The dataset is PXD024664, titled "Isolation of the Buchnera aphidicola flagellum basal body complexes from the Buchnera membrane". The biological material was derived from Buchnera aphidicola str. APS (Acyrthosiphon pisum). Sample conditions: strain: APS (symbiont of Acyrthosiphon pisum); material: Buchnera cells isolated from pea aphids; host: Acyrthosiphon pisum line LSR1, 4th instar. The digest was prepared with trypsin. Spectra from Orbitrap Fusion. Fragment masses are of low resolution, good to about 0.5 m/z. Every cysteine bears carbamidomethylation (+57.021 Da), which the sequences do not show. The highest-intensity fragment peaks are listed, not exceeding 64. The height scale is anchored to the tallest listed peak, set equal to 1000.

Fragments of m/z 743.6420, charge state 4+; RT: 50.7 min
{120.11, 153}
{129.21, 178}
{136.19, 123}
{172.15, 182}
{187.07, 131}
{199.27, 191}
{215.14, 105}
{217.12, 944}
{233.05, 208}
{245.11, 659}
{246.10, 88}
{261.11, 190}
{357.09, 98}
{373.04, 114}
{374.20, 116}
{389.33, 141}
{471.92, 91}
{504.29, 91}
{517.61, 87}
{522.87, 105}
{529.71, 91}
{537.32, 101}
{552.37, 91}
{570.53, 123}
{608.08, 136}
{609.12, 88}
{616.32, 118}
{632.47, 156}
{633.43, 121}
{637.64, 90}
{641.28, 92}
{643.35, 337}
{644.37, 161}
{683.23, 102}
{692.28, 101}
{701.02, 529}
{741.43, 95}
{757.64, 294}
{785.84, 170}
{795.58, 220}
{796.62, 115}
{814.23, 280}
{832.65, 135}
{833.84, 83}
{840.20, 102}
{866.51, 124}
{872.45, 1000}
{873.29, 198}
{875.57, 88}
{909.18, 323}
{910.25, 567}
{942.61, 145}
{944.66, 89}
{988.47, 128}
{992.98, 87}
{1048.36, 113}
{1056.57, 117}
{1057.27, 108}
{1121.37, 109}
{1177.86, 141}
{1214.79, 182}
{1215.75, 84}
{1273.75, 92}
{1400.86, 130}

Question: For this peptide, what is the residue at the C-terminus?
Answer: Residue: arginine (R).

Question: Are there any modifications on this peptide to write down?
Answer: No, none to report.

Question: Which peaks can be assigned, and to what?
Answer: 389.33 is y(3) +TIR, 504.29 is y(4) +D, 632.47 is y(5) +K, 795.58 is y(6) +Y, 942.61 is y(7) +F, 471.92 is y(7)++, 1214.79 is y(10) +GNT, 643.35 is y(11)++ +A, 1400.86 is y(12) +D, 701.02 is y(12)++, 757.64 is y(13)++ +I, 814.23 is y(14)++ +L, 1056.57 is y(18)++, 1121.37 is y(19)++ +E, 1177.86 is y(20)++ +L, 840.20 is y(21)+++ +Y, 872.45 is y(22)+++ +P, 910.25 is y(23)+++ +L, 245.11 is b(2) +MI, 217.12 is a(2), 608.08 is y(10)++ or b(10)-H2O++, 120.11 is imm(F), 136.19 is imm(Y), 796.62 is y(6) iso1, 1215.75 is y(10) iso1

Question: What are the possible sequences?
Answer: MILPYLEKEDILIDAGNTFYKDTIR
Est. probability: 0.99
Next best: none in contention

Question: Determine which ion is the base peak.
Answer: At m/z 872.45: y(22)+++, corresponding to the last 22 residues (PYLEKEDILIDAGNTFYKDTIR), charge 3+.

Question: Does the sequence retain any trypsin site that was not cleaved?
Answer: Yes, 2; the enzyme did not cut after K8 and K21.